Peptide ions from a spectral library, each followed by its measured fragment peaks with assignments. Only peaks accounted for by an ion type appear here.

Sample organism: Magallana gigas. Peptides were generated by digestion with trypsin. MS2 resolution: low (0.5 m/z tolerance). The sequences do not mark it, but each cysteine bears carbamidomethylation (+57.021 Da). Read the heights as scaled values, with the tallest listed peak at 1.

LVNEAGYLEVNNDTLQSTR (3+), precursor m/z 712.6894
363.4,0.16 y(3)
491.4,0.24 y(4)
574.5,0.17 y(10)++
639.0,0.17 y(11)++
695.6,1.00 y(12)++
747.2,0.30 b(7)
767.0,0.18 b(14)++
805.6,0.20 y(14)++
860.3,0.18 b(8)
887.6,0.20 b(16)++
934.5,0.22 y(8)
962.7,0.27 y(17)++
989.6,0.23 b(9)
1048.5,0.15 y(9)
P(correct): 0.99

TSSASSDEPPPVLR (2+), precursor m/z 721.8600
581.4,0.12 y(5)
627.9,0.11 y(12)++
636.2,0.08 b(7)
678.4,1.00 y(6)
679.4,0.19 y(6) isotope
747.3,0.20 b(8)-H2O
765.3,0.23 b(8)
766.2,0.05 b(8) isotope
807.5,0.16 y(7)
808.5,0.05 y(7) isotope
862.3,0.05 b(9)
922.6,0.14 y(8)
923.6,0.08 y(8) isotope
1009.5,0.12 y(9)
1096.5,0.08 y(10)
P(correct): 0.99